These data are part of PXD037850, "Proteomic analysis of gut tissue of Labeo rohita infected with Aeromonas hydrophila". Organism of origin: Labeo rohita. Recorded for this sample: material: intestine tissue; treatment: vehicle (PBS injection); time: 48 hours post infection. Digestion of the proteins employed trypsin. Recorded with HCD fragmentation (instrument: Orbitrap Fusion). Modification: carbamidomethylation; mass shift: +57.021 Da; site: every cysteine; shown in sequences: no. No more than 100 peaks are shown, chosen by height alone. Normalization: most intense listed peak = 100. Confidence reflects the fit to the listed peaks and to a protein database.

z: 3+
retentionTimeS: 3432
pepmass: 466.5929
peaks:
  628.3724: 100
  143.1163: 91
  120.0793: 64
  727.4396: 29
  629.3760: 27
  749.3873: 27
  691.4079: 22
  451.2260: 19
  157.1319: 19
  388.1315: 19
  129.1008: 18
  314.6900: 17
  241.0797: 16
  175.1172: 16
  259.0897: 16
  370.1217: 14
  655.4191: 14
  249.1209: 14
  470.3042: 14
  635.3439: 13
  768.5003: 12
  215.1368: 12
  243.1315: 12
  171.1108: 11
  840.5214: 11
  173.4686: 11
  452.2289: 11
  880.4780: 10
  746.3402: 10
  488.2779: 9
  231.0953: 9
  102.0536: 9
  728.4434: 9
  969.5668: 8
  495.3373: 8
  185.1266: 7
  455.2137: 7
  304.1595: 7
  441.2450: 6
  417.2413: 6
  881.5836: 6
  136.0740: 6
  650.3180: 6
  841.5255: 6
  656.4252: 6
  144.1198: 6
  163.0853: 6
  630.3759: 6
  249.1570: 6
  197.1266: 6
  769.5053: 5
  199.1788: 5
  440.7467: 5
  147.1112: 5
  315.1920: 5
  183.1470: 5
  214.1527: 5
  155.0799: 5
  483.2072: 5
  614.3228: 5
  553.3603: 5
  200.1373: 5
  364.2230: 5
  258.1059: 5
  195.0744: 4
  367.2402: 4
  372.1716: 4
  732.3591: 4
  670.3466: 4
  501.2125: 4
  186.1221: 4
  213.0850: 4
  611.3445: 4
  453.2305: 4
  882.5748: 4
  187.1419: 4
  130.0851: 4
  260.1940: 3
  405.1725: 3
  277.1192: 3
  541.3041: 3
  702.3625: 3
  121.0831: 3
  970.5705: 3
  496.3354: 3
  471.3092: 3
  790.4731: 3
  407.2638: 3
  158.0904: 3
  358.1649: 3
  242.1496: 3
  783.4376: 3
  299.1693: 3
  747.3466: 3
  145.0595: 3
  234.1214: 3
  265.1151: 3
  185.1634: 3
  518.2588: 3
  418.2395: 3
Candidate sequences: {"GIEEEIVPLRKD": 0.99}
Mods: none | Precursor mass error: +0.5 ppm | Share of listed intensity explained: 40% | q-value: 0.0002 | Protein: Proteasome subunit beta (ROHU_020183, A0A498N6J0) | Protein positions: 226-237 | Order not shown by the fragments: G1-I2, P8-L9, R10-D12
Peaks accounted for: {"628.3724": "y5", "143.1163": "a2", "727.4396": "y6", "629.3760": "y5 13C", "388.1315": "internal EEE", "314.6900": "y5^2", "370.1217": "internal EEE-18", "171.1108": "b2", "840.5214": "y7", "102.0536": "imm E", "728.4434": "y6 13C", "969.5668": "y8", "495.3373": "internal PLRK", "841.5255": "y7 13C", "144.1198": "a2 13C", "630.3759": "y5 13C2", "315.1920": "y5^2 13C", "614.3228": "y10^2", "364.2230": "y6^2", "367.2402": "internal PLR", "372.1716": "internal IEE", "501.2125": "internal IEEE", "611.3445": "y5-17", "970.5705": "y8 13C", "418.2395": "y3"}